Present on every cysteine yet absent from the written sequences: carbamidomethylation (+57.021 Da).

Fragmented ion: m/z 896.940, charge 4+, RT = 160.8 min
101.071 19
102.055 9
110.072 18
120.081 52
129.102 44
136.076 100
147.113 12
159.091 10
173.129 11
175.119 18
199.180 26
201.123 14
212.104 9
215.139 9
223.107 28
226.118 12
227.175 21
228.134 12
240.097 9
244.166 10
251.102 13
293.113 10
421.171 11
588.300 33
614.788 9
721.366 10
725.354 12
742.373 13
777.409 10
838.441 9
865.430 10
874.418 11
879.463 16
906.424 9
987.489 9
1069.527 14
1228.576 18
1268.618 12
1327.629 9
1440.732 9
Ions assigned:
ion	m/z
y1+	147.11
y5+	588.30
y6+	725.35
y10+	1228.58
y10++	614.79
y11+	1327.63
y12+	1440.73
y13++	777.41
y16++	987.49
b2+	227.18
b7+	742.37
y1-H2O+	129.10
b8-NH3+	838.44
a2+	199.18
internal VT-CO	173.13
internal VT	201.12
internal LT	215.14
internal SY-CO	223.11
internal SY	251.10
internal YE	293.11
internal YEQ	421.17
Q immonium	101.07
E immonium	102.06
H immonium	110.07
Y immonium	136.08
Possible sequences: {"LLTGNQDLLDNSYYEQYILVTNKCHPDQTK as its M+1 isotope": "high"}
Modifications: only the fixed ones
Matched intensity: 69%
Protein match: Sterile alpha motif domain-containing protein 9 (SAMD9, Q5K651)
Protein's organism: Homo sapiens

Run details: The biological material was derived from Homo sapiens. Recorded for this sample: material: peripheral blood mononuclear cells; treatment: inflammatory stimulation; extract: nuclear proteins; method: Q Exactive LC-MS/MS. The enzyme used for digestion was trypsin. Fragmentation: HCD.